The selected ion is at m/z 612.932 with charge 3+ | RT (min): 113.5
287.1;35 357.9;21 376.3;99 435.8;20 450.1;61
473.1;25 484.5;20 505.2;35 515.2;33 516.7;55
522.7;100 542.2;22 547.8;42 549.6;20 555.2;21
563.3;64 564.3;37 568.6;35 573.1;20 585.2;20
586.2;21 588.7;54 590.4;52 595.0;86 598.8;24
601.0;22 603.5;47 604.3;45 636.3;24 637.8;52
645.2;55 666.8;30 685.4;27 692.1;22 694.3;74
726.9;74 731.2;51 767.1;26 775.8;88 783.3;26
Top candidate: [Acetyl]-MLYLEDNS[Phospho]EDEK[TMT6plex] (0.99)
Modified residues: acetylation on the N-terminus, phosphorylation on S8 and a TMT 6/10/11-plex tag on K12
Formula: C72[13C]4H119N15[15N]O32PS
Calculated mass: 1835.7739 Da
Matched intensity: 39%
Backbone bonds with an ion: 6 of 11
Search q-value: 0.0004
Source protein: phosphatidate phosphatase (Lpin2, E9PWN0)
Protein's organism: Mus musculus
Neutral mass: 1835.774 Da
Residues whose order the peaks leave open: M1-L2, D6-D10
Assigned peaks:
287.1;35 [b2] 357.9;21 [unknown] 376.3;99 [y1] 435.8;20 [unknown] 450.1;61 [b3]
473.1;25 [unknown] 484.5;20 [unknown] 505.2;35 [y2] 515.2;33 [unknown] 516.7;55 [unknown]
522.7;100 [unknown] 542.2;22 [unknown] 547.8;42 [unknown] 549.6;20 [unknown] 555.2;21 [unknown]
563.3;64 [b4] 564.3;37 [unknown] 568.6;35 [unknown] 573.1;20 [y7^2] 585.2;20 [unknown]
586.2;21 [unknown] 588.7;54 [unknown] 590.4;52 [unknown] 595.0;86 [unknown] 598.8;24 [unknown]
601.0;22 [unknown] 603.5;47 [unknown] 604.3;45 [unknown] 636.3;24 [unknown] 637.8;52 [y8^2]
645.2;55 [unknown] 666.8;30 [b10^2] 685.4;27 [y9-18^2] 692.1;22 [unknown] 694.3;74 [y9^2]
726.9;74 [unknown] 731.2;51 [b11^2] 767.1;26 [unknown] 775.8;88 [y10^2] 783.3;26 [y11-98^2]

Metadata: The sample was sourced from Mus musculus. Sample conditions: strain: Collaborative Cross strains (mixed in multiplex); material: liver; treatment: fasted 6 hours; extract: Fe-NTA phosphopeptide enrichment; multiplexed samples: male and female mice of 58 Collaborative Cross strains plus pooled reference. The digest was prepared with trypsin. These are CID spectra. MS2 resolution: low (0.5 m/z tolerance).